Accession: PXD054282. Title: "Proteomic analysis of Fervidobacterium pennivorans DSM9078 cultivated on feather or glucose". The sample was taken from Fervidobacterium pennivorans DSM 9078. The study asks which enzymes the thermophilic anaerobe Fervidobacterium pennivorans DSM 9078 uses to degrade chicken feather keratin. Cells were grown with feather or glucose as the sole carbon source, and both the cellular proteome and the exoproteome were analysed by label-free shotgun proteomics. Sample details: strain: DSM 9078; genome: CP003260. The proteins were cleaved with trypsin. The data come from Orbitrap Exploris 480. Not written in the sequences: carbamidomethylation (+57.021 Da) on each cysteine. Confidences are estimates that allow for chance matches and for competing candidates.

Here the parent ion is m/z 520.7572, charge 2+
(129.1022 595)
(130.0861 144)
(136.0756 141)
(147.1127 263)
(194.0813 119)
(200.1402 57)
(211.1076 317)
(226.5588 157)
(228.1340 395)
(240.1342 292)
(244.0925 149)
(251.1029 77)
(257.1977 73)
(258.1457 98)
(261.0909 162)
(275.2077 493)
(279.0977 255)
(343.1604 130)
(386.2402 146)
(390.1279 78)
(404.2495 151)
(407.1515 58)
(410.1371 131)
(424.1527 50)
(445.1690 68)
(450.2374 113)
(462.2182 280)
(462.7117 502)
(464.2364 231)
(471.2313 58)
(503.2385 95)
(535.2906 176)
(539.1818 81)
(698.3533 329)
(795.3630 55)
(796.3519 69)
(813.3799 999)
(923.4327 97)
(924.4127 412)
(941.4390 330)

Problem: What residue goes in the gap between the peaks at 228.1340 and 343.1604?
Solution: Peak-to-peak difference 115.0264; matches aspartate (D), residue mass 115.0269.

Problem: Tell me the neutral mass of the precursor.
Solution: The calculation (m/z − 1.00728) × 2 returns 1039.500 Da.

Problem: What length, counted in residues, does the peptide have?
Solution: Number of residues: 8.

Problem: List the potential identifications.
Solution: {"VQDYMEKK": 0.99}

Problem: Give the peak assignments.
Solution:
* 147.1127 = y1 +K
* 275.2077 = y2 +K
* 404.2495 = y3 +E
* 535.2906 = y4 +M
* 698.3533 = y5 +Y
* 813.3799 = y6 +D
* 941.4390 = y7 +Q
* 228.1340 = b2 +VQ
* 343.1604 = b3 +D
* 129.1022 = y1-H2O
* 130.0861 = y1-NH3
* 257.1977 = y2-H2O
* 386.2402 = y3-H2O
* 795.3630 = y6-H2O
* 796.3519 = y6-NH3
* 923.4327 = y7-H2O
* 924.4127 = y7-NH3
* 462.2182 = y7-H2O^2
* 462.7117 = y7-NH3^2
* 211.1076 = b2-NH3
* 200.1402 = a2
* 240.1342 = EK-H2O internal
* 244.0925 = QD internal
* 251.1029 = DY-CO internal
* 258.1457 = EK internal
* 261.0909 = ME internal
* 279.0977 = DY internal
* 410.1371 = DYM internal
* 424.1527 = YME internal
* 539.1818 = DYME internal
* 136.0756 = immonium Y

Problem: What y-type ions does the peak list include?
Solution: y1, y2, y3, y4, y5, y6 and y7.

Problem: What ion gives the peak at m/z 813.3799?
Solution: Ion y6 is the peak at m/z 813.3799: the last 6 residues (DYMEKK), charge 1+.